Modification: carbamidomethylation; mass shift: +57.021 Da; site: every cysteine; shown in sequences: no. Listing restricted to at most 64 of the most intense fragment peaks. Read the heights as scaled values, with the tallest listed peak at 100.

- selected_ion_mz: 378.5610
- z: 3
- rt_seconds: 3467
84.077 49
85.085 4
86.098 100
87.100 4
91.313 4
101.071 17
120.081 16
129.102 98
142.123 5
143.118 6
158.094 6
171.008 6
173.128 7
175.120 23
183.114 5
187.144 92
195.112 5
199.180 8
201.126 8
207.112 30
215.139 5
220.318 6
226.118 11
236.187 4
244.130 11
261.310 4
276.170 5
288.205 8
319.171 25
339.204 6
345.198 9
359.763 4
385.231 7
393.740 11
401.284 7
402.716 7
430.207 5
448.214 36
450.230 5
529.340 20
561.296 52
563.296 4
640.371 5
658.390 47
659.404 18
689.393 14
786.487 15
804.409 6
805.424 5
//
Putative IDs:
#1 LSFKEQILR | very high
Chemical formula: C52H88N14O14
Precursor mass error: +0.6 ppm
Bond coverage: 7 of 8
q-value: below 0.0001
From protein: Endolytic murein transglycosylase (mltG, Q8CYJ8)
Protein positions: 11-19
Taxon: Streptococcus pneumoniae
Observed mass: 1132.661 Da
Order not shown by the fragments: L1-S2
Ions assigned:
175.120,y1 +R
288.205,y2 +L
401.284,y3 +I
529.340,y4 +Q
658.390,y5 +E
786.487,y6 +K
393.740,y6++
201.126,b2 +LS
158.094,y1-NH3
640.371,y5-H2O
385.231,y6-NH3++
183.114,b2-H2O
173.128,a2
86.098,L/I immonium
101.071,Q immonium
120.081,F immonium
87.100,L/I immonium isotope

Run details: Sample source (organism): Streptococcus pneumoniae TIGR4. The sample: strain: TIGR4; material: purified 70S ribosome; genotype: wild type; extract: in-gel trypsin digest, three gel slices. Proteins were subjected to digestion with trypsin. Recorded on Q Exactive HF.